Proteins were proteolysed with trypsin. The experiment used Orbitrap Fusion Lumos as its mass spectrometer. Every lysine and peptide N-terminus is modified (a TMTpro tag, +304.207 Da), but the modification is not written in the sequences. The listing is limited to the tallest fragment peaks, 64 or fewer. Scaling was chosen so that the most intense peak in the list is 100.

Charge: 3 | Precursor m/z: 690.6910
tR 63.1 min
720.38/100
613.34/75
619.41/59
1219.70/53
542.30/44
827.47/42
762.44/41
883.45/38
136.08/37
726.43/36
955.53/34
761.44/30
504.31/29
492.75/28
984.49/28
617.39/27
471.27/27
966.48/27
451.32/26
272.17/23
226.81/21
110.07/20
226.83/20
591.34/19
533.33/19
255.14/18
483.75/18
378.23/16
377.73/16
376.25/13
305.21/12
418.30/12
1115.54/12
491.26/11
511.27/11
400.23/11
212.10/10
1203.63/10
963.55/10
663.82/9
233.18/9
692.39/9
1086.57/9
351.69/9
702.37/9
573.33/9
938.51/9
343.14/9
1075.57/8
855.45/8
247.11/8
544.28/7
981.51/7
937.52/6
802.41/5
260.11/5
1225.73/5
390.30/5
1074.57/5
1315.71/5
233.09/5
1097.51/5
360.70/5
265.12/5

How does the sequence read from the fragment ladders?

The 3+ precursor at m/z 690.6910 corresponds to a neutral mass of 2069.051 Da.

Here is the y series, read from the C-terminus and starting from water plus a proton (19.018):
y2 272.17: +253.15 = tentatively P + R, order unknown
y3 400.23: +128.06 = Q
y4 471.27: +71.04 = A
y5 542.30: +71.03 = A
y6 613.34: +71.04 = A
y7 726.43: +113.09 = L/I
y8 827.47: +101.04 = T
y9 955.53: +128.06 = Q
y10 1086.57: +131.04 = M
Gap between the last y ion and the whole peptide (MH+): 983.49 = unidentified residues

b series, read from the N-terminus, starting from a proton (1.007):
b1 376.25: +375.24 = A with the terminal +304.21
b? 504.31: +128.06 = tentatively Q, or A + G, order unknown
b? 591.34: +87.03 = S
b? 720.38: +129.04 = E
b? 883.45: +163.07 = Y
b? 984.49: +101.04 = T
b? 1115.54: +131.05 = M

Partial sequence: A(128.06 Da)SEYTMQTLAAAQ(253.15 Da). Leu and Ile weigh the same, so both are written L.

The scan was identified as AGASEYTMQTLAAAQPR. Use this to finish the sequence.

The gap of 128.06 is GA, calculated 128.059.
The gap of 253.15 is PR, calculated 253.154.
Whole peptide: calculated 2069.054 Da, measured 2069.051.

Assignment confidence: near certain, 99%
Assigned peaks: [(720.38, "b5"), (613.34, "y6"), (542.30, "y5"), (827.47, "y8"), (883.45, "b6"), (136.08, "Imm-Y"), (726.43, "y7"), (955.53, "y9"), (504.31, "b3"), (984.49, "b7"), (471.27, "y4"), (966.48, "b7-H2O"), (272.17, "y2"), (591.34, "b4"), (255.14, "y2-NH3"), (376.25, "b1"), (305.21, "intact tag"), (1115.54, "b8"), (400.23, "y3"), (692.39, "a5"), (1086.57, "y10"), (702.37, "b5-H2O"), (573.33, "b4-H2O"), (855.45, "a6"), (247.11, "int(YT-H2O)"), (937.52, "y9-H2O"), (260.11, "int(MQ)"), (233.09, "int(TM)"), (1097.51, "b8-H2O"), (265.12, "int(YT)")]